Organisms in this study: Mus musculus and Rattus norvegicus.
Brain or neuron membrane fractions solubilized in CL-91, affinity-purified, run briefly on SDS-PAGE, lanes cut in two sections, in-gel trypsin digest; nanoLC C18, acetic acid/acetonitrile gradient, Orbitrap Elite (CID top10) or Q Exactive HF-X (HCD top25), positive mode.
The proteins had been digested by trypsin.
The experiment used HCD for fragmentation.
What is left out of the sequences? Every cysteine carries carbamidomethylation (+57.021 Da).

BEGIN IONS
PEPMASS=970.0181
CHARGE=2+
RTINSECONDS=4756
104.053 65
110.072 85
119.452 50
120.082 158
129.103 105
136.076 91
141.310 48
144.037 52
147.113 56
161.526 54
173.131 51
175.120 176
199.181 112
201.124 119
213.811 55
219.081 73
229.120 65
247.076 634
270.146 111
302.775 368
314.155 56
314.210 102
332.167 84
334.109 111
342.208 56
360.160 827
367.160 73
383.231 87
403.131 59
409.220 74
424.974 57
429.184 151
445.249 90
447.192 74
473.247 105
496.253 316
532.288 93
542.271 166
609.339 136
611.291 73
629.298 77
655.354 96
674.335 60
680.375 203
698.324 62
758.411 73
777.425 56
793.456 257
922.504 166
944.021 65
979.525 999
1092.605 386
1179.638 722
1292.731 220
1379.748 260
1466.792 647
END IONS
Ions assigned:
175.120	y1 +R
409.220	y3 +FS
496.253	y4 +S
609.339	y5 +L
680.375	y6 +A
793.456	y7 +L
922.504	y8 +E
979.525	y9 +G
1092.605	y10 +L
1179.638	y11 +S
1292.731	y12 +L
1379.748	y13 +S
1466.792	y14 +S
247.076	b2 +MD
360.160	b3 +L
473.247	b4 +I
542.271	b5-H2O
629.298	b6-H2O
219.081	a2
332.167	a3
445.249	a4
173.131	internal IS-CO
201.124	internal IS
229.120	internal DL
314.210	internal LIS
104.053	imm. M
120.082	imm. F
Best match: MDLISSLSLGELALSFSR 99%
Molecular formula: C85H143N21O28S
Precursor error: +4.3 ppm
Matched intensity: 74%
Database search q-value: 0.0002
Neutral mass: 1938.022 Da
Residues the ladder does not order: M1-D2, F16-S17